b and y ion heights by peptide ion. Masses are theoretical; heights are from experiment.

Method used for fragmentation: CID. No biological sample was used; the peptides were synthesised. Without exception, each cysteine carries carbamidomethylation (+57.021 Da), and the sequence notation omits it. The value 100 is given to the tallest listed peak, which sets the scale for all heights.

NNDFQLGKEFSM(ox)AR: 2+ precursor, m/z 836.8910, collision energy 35
246.1561 1 y2
344.1201 15 b3
393.1915 3 y3
459.2274 1 b8++
471.2291 1 y8++
480.2235 11 y4
491.1885 10 b4
523.7487 1 b9++
527.7711 5 y9++
591.8004 3 y10++
597.2829 1 b10++
619.2471 13 b5
627.2919 31 y5
640.7990 1 b11++
665.3347 95 y11++
714.3167 8 b12++
722.8481 28 y12++
732.3311 16 b6
749.8352 2 b13++
756.3345 53 y6
779.8696 19 y13++
789.3526 6 b7
884.4294 17 y7
917.4476 4 b8
941.4509 100 y8
1046.4901 17 b9
1054.5350 56 y9
1182.5936 23 y10
1193.5586 7 b10
1280.5906 2 b11
1329.6620 8 y11
1427.6260 2 b12
1444.6890 4 y12
1498.6631 3 b13
1558.7318 1 y13

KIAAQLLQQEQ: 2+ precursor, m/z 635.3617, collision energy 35
242.1863 4 b2
276.1190 11 y2
313.2052 11 b6++
313.2234 11 b3
384.2605 15 b4
404.1776 25 y3
433.7766 1 b8++
497.8058 7 b9++
512.3191 26 b5
532.2361 50 y4
562.3271 36 b10++
625.4032 47 b6
645.3203 18 y5
738.4872 100 b7
758.4043 35 y6
866.5458 70 b8
886.4629 17 y7
957.5000 28 y8
994.6044 48 b9
1028.5371 14 y9
1123.6470 62 b10
1141.6212 1 y10

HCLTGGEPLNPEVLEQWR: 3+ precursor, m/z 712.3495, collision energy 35
245.1321 1 y3++
285.1287 1 b5++
298.0968 1 b2
309.6534 1 y4++
313.6394 1 b6++
361.1983 15 y2
366.1954 1 y5++
378.1607 2 b7++
411.1809 2 b3
415.7296 1 y6++
426.6871 10 b8++
480.2509 4 y7++
483.2291 10 b9++
489.2568 13 y3
512.2286 4 b4
528.7773 100 y8++
540.2505 42 b10++
569.2501 3 b5
585.7988 31 y9++
618.2994 30 y4
626.2715 8 b6
653.2982 18 b12++
690.8671 47 y11++
731.3835 24 y5
755.3141 42 b7
755.3884 42 y12++
759.3745 42 b14++
783.8992 4 y13++
812.4099 6 y14++
823.8958 25 b15++
830.4519 16 y6
852.3669 3 b8
862.9338 2 y15++
887.9250 36 b16++
919.4758 6 y16++
959.4945 6 y7
965.4509 22 b9
1056.5472 43 y8
1079.4939 44 b10
1170.5902 7 y9
1283.6743 1 y10
1404.6576 1 b13